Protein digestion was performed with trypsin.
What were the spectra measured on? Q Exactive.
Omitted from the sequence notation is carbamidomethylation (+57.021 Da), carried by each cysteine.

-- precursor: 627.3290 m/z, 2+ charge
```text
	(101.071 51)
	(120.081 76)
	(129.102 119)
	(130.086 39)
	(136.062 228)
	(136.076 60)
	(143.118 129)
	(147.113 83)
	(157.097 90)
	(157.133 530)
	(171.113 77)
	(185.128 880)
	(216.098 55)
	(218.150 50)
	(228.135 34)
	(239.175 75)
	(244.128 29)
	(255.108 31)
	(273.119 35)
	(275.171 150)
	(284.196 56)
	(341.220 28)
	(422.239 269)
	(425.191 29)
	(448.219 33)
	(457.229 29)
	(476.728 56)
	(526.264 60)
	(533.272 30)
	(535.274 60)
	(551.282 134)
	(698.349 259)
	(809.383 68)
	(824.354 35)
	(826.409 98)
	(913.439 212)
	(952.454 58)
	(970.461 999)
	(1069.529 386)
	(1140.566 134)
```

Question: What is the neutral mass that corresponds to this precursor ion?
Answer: 1252.643 Da, found by subtracting 1.00728 from the m/z and multiplying the difference by 2.

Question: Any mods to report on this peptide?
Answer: No reportable modification.

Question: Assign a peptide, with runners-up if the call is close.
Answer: LAVGSQFEFGAK 0.99

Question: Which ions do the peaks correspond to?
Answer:
970.461 y9
185.128 b2
157.133 a2
1069.529 y10
422.239 y4
698.349 y6
913.439 y8
275.171 y3
1140.566 y11
551.282 y5
143.118 int(AV-CO)
129.102 y1-H2O
826.409 y7
157.097 int(VG)
147.113 y1
171.113 int(AV)
120.081 imm. F
809.383 y7-NH3
526.264 y10-H2O++
535.274 y10++
952.454 y9-H2O
476.728 y9-H2O++
284.196 b3
216.098 int(SQ)
101.071 imm. Q
218.150 y2
130.086 y1-NH3
273.119 int(GSQ)
228.135 int(AVG)
448.219 y8-H2O++
255.108 int(GSQ-H2O)
533.272 y5-H2O
244.128 int(VGS)
341.220 b4